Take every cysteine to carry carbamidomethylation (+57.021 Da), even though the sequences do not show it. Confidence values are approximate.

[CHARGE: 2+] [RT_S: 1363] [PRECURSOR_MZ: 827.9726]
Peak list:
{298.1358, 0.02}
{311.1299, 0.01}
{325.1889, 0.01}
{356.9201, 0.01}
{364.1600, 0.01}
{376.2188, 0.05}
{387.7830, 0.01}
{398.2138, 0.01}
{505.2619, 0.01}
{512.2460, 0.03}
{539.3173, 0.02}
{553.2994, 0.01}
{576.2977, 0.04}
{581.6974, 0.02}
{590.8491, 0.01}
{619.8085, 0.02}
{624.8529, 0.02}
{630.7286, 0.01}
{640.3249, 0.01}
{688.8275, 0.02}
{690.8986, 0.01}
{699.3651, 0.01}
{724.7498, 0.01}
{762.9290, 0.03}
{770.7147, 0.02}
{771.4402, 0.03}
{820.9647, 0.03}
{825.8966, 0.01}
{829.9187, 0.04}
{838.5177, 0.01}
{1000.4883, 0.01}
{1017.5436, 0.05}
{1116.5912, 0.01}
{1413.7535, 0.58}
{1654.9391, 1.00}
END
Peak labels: y3 at 376.2188, y4 at 505.2619, y5 at 576.2977, y9 at 1017.5436, y13 at 1413.7535, b5 at 539.3173, b13^2+ at 690.8986, parent at 1654.9391, PAEVDK internal at 640.3249
Best hit: IKPAEVDKVVAETQK, confident, 99%
PTMs: none
Chemical formula: C73H127N19O24
Calculated monoisotopic mass: 1653.9301 Da
Share of listed intensity explained: 80%
Cleavages seen: 7 of 14
Protein match: Probable GTP-binding protein EngB (engB, B8H1E7)
Location: 178-192
Species: Caulobacter vibrioides

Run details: Sample origin: Caulobacter vibrioides NA1000. Recorded for this sample: strain: NA1000; medium: PYE. Proteins were proteolysed with trypsin. MS/MS acquired on timsTOF Pro.